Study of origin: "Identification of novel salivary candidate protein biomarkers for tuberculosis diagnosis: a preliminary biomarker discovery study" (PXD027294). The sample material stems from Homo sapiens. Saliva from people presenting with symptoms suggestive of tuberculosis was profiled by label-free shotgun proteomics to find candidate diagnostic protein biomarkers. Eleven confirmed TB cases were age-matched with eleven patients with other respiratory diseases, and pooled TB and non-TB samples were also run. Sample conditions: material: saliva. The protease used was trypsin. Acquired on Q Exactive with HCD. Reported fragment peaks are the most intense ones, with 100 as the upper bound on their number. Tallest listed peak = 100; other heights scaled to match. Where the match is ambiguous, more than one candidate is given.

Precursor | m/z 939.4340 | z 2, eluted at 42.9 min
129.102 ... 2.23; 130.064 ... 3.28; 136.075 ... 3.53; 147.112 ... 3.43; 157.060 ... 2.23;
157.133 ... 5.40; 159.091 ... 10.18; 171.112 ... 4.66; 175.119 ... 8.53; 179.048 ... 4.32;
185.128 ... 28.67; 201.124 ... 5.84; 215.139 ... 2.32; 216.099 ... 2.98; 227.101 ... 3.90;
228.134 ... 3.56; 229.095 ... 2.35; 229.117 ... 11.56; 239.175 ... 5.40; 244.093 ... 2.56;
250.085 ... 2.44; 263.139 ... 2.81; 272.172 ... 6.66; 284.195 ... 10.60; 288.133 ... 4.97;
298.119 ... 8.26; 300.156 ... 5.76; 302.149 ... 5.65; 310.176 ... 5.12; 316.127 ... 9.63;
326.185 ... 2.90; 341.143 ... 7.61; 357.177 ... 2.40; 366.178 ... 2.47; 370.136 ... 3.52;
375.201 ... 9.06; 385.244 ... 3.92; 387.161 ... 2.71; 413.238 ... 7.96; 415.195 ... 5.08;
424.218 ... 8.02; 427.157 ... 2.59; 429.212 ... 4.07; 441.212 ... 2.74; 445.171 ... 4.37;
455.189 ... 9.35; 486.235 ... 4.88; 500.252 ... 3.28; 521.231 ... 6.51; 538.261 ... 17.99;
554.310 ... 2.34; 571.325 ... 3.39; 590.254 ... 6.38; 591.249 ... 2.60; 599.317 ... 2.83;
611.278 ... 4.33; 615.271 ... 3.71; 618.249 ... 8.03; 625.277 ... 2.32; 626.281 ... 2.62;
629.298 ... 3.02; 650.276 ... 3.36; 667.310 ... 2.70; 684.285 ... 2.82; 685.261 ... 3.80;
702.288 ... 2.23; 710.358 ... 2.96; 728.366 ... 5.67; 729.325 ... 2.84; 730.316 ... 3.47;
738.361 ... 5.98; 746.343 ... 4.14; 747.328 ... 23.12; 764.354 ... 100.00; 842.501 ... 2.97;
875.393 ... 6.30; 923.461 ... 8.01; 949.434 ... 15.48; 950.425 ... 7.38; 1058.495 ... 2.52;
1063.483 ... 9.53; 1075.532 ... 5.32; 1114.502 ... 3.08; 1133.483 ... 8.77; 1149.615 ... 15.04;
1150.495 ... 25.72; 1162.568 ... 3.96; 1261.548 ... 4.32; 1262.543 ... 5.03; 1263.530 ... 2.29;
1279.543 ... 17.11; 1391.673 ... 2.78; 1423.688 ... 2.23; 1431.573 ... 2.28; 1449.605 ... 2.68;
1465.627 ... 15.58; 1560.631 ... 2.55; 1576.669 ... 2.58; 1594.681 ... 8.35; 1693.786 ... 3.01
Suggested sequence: IAVEWESNGQPENNYK
Confidence in the match: 99%
Mods: none
Explained intensity: 72%
Bond coverage: 13 of 15
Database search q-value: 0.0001
Measured neutral mass: 1876.853 Da
Residues whose order the peaks leave open: I1-A2, G9-Q10
Matched peaks: 147.112 y1; 310.176 y2; 424.218 y3; 538.261 y4; 667.310 y5; 764.354 y6; 949.434 y8; 1063.483 y9; 1150.495 y10; 1279.543 y11; 1465.627 y12; 1594.681 y13; 185.128 b2; 284.195 b3; 413.238 b4; 599.317 b5; 728.366 b6; 1114.502 b10; 129.102 y1-H2O; 521.231 y4-NH3; 650.276 y5-NH3; 746.343 y6-H2O; 747.328 y6-NH3; 875.393 y7-NH3; 1133.483 y10-NH3; 1261.548 y11-H2O; 1576.669 y13-H2O; 710.358 b6-H2O; 157.133 a2; 385.244 a4; 571.325 a5; 171.112 internal-AV; 201.124 internal-VE-CO; 216.099 internal-EN-CO; 227.101 internal-PE; 229.095 internal-NN; 229.117 internal-VE; 244.093 internal-EN; 288.133 internal-EW-CO; 298.119 internal-EW-H2O; 300.156 internal-AVE; 316.127 internal-EW; 341.143 internal-PEN; 387.161 internal-SNGQ; 415.195 internal-VEW; 427.157 internal-EWE-H2O; 445.171 internal-EWE; 455.189 internal-PENN; 486.235 internal-AVEW; 618.249 internal-PENNY; 136.075 imm. Y; 159.091 imm. W; 1262.543 y11-H2O M+1